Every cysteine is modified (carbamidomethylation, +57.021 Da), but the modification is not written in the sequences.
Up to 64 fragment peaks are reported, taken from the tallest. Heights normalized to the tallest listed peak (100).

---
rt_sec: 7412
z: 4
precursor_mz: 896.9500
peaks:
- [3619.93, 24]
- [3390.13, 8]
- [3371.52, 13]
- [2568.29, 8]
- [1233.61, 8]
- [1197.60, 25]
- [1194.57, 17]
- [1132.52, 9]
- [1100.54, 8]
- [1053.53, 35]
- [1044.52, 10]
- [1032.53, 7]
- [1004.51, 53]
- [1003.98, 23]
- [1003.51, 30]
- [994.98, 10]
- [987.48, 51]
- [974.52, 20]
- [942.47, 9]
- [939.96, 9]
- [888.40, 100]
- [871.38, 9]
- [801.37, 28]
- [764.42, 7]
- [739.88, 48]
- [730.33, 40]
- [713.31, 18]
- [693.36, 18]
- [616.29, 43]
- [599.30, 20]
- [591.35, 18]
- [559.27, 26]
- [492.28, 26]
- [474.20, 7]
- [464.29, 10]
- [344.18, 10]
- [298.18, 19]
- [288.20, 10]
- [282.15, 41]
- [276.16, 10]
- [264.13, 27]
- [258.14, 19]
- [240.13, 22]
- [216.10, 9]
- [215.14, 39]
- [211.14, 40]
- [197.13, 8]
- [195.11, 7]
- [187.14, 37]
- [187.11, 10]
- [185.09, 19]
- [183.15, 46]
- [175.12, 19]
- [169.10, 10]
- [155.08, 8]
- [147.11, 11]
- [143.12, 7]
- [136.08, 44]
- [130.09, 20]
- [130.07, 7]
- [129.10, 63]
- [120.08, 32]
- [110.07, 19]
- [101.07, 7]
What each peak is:
| m/z | ion |
|---|---|
| 147.11 | y1 |
| 276.16 | y2 |
| 559.27 | y5 |
| 616.29 | y6 |
| 730.33 | y7 |
| 801.37 | y8 |
| 888.40 | y9 |
| 987.48 | y10 |
| 1100.54 | y11 |
| 1197.60 | y12 |
| 599.30 | y12²⁺ |
| 739.88 | y15²⁺ |
| 258.14 | b2 |
| 1132.52 | b11 |
| 939.96 | b19²⁺ |
| 1003.98 | b20²⁺ |
| 1053.53 | b21²⁺ |
| 129.10 | y1-H2O |
| 130.09 | y1-NH3 |
| 130.07 | y2-NH3²⁺ |
| 713.31 | y7-NH3 |
| 871.38 | y9-NH3 |
| 240.13 | b2-H2O |
| 994.98 | b20-H2O²⁺ |
| 1044.52 | b21-H2O²⁺ |
| 1233.61 | b25-H2O²⁺ |
| 155.08 | GP internal |
| 169.10 | PA internal |
| 183.15 | PL-CO internal |
| 185.09 | SP internal |
| 187.11 | VS internal |
| 187.14 | LT-CO internal |
| 195.11 | PP internal |
| 197.13 | VP internal |
| 211.14 | PL internal |
| 215.14 | LT internal |
| 216.10 | SQ internal |
| 264.13 | PPS-H2O internal |
| 282.15 | PPS internal |
| 298.18 | SPL internal |
| 344.18 | ELT internal |
| 492.28 | PPSPL internal |
| 591.35 | PPSPLV internal |
| 101.07 | immonium Q |
| 110.07 | immonium H |
Putative peptide: EKSQDGGELTSPALGLASHQVPPSPLVSANGPGEEK isolated at M+1 [good]
Modifications: none
Formula: C153H247N43O56
Theoretical neutral mass: 3582.7802 Da
Explained intensity: 76%
Cleavages seen: 15 of 35
Source protein: Homer protein homolog 3 (HOMER3, Q9NSC5)
Order not fixed by the main ion series: E1-K2, S3-S11, P12-H19, P22-S24, P32-E34

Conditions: Sample origin: Homo sapiens. Sample conditions: strain: primary human umbilical vein endothelial cells (HUVEC); material: cells; extract: nuclear protein fraction; treatment: untreated control; method: Q Exactive, data-dependent label-free. Cleavage enzyme: trypsin. Fragment ions were generated by HCD.